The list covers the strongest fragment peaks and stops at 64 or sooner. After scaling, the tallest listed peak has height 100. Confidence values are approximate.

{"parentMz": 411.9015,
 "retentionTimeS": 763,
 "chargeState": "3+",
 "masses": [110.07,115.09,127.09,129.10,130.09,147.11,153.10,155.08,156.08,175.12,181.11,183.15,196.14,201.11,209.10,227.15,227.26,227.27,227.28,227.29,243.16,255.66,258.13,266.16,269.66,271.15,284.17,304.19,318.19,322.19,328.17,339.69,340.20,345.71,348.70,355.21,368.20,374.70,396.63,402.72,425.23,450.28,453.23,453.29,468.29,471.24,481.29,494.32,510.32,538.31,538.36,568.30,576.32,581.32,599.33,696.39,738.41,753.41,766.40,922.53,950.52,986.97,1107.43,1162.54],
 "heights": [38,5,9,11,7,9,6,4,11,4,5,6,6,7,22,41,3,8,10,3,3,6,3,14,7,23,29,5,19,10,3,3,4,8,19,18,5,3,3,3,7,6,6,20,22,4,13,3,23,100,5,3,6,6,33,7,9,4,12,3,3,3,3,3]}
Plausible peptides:
* GGRPLGPMLAHK (99%)
Modified residues: none; Elemental formula: C54H92N18O13S; Precursor mass error: +1.2 ppm; Explained intensity: 73%; Backbone bonds with an ion: 9 of 11; Termini: one end was not made by the enzyme
Fragment annotation:
m/z 147.11: y1+
m/z 284.17: y2+
m/z 355.21: y3+
m/z 468.29: y4+
m/z 599.33: y5+
m/z 696.39: y6+
m/z 348.70: y6++
m/z 753.41: y7+
m/z 271.15: b3+
m/z 368.20: b4+
m/z 481.29: b5+
m/z 538.31: b6+
m/z 269.66: b6++
m/z 318.19: b7++
m/z 766.40: b8+
m/z 950.52: b10+
m/z 129.10: y1-H2O+
m/z 130.09: y1-NH3+
m/z 266.16: y2-H2O+
m/z 450.28: y4-H2O+
m/z 374.70: b8-H2O++
m/z 243.16: a3+
m/z 453.29: a5+
m/z 510.32: a6+
m/z 738.41: a8+
m/z 922.53: a10+
m/z 127.09: internal GP-CO
m/z 155.08: internal GP
m/z 181.11: internal AH-CO
m/z 209.10: internal AH
m/z 322.19: internal LAH
m/z 453.23: internal MLAH
m/z 110.07: H immonium

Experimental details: Proteins were proteolysed with trypsin. Fragmented by HCD.